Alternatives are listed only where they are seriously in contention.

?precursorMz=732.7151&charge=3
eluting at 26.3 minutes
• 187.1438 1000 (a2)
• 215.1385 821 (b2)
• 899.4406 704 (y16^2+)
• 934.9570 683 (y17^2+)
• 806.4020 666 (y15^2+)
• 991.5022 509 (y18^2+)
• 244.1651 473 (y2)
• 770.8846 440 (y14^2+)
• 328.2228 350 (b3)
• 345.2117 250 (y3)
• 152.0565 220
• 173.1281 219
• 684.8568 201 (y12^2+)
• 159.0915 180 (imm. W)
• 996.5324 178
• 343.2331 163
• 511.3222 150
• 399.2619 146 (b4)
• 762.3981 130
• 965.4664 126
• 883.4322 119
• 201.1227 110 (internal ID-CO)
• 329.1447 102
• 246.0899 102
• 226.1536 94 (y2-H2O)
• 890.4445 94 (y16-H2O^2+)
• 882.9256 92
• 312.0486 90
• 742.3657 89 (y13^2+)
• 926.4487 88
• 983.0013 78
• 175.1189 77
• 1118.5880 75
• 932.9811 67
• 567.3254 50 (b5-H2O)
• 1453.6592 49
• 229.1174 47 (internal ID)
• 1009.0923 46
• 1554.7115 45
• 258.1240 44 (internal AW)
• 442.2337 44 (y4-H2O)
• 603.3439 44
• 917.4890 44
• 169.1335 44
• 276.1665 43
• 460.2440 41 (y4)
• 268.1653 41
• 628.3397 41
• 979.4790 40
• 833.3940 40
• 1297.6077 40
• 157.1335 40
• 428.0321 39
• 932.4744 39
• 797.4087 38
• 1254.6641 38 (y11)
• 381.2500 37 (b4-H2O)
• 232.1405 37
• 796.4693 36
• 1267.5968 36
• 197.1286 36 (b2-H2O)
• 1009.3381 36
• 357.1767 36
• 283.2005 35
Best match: TLLAWAGDNPEREGLIDTPK 99%
Elemental formula: C97H154N26O32 | Error: +0.6 ppm | Bonds covered: 11 of 19 | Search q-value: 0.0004 | From protein: GTP cyclohydrolase 1 (folE, Q9AAY3) | Order not fixed by the main ion series: T1-L2, P10-I16, P19-K20

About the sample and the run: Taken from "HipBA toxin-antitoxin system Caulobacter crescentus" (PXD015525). The origin of the sample is Caulobacter vibrioides NA1000. Recorded for this sample: strain: NA1000; material: cells; genotype: wild type; time: exponential phase; medium: PYE; extract: SCX fraction, IMAC phosphopeptide enrichment. The proteins were cleaved with trypsin. The spectra come from Q Exactive, and fragmentation was by HCD.